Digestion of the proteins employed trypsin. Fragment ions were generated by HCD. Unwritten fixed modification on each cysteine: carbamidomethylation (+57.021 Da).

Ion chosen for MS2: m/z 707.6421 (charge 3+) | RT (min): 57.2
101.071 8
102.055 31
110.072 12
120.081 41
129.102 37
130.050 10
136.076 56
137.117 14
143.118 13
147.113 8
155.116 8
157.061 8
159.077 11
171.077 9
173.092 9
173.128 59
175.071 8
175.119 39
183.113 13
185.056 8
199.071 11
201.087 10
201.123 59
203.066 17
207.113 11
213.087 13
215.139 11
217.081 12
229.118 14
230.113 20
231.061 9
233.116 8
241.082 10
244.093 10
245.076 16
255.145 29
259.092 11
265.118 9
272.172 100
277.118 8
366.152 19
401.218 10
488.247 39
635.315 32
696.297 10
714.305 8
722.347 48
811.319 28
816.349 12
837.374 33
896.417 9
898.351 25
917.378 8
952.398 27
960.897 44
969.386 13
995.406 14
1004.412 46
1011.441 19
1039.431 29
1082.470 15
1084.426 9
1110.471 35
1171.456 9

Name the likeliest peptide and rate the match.
1. LSSSDRYSDASDDSFSEPR 99%

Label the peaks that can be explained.
immonium E (102.055); immonium F (120.081); immonium Y (136.076); int(SS-H2O) (157.061); int(AS) (159.077); a2 (173.128); int(SS) (175.071); y1 (175.119); b2-H2O (183.113); int(SD-H2O) (185.056); int(SE-H2O) (199.071); b2 (201.123); int(SD) (203.066); int(SE) (217.081); int(DD) (231.061); y2-NH3 (255.145); y2 (272.172); y3 (401.218); y4 (488.247); y5 (635.315); y6 (722.347); y14^2 (816.349); y7 (837.374); b8 (896.417); y16^2 (917.378); y8 (952.398); y17^2 (960.897); y18-H2O^2 (995.406); y18^2 (1004.412); b9 (1011.441); y9 (1039.431); b10 (1082.470); y10 (1110.471)

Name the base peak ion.
The ion y2 gives the peak at m/z 272.172; it corresponds to the last 2 residues (PR), charge 1+.